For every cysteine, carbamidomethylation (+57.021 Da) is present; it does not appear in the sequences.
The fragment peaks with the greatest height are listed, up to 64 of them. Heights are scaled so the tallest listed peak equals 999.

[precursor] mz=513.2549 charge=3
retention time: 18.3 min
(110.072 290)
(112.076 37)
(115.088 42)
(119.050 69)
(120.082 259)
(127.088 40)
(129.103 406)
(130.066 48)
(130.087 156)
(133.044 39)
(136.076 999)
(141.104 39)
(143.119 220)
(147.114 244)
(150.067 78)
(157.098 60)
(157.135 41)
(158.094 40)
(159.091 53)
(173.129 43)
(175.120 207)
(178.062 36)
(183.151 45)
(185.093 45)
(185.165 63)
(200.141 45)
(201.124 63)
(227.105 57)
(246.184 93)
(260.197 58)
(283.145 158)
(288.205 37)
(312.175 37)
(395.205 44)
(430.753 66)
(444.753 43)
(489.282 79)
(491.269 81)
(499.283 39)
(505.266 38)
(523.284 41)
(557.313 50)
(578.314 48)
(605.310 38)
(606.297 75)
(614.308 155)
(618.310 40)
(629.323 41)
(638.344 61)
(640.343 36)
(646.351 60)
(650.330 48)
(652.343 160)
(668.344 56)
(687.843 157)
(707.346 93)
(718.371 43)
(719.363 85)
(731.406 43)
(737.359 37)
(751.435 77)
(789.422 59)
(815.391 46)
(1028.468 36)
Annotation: {"Y immonium": 136.076, "y1-18": 129.103, "F immonium": 120.082, "y1": 147.114, "a2": 283.145, "y12(2+)": 687.843, "y1-17": 130.087, "y11(2+)": 614.308, "y6": 707.346, "y4": 491.269, "y5": 606.297, "y2": 260.197, "b6": 668.344, "b6-18": 650.330, "int(GK[Methyl])": 200.141, "C(cam) immonium": 133.044, "y11-18(2+)": 605.310, "y9": 1028.468}
Peptide: YFGK[Methyl]GTYTDCAIK, very likely
Mods: methylation on K4 | Calculated monoisotopic mass: 1536.7283 Da | Explained intensity: 51% | Bonds covered: 9 of 12 | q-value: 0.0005 | Source protein: Collagen alpha-1(VI) chain (COL6A1, P12109) | Location: 122-134 | Observed mass: 1536.743 Da | Order not shown by the fragments: G3-K4, G5-T6, C10-A11

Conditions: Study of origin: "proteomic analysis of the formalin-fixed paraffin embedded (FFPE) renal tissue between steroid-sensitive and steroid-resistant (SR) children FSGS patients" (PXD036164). This sample is of Homo sapiens origin. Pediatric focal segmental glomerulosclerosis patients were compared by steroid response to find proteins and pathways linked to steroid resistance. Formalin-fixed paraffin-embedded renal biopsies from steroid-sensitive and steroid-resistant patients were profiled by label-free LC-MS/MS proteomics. The sample: material: kidney biopsy, formalin-fixed paraffin-embedded; clinical group: focal segmental glomerulosclerosis (children). Cleavage enzyme: trypsin. How were the spectra acquired? On Q Exactive HF, using HCD.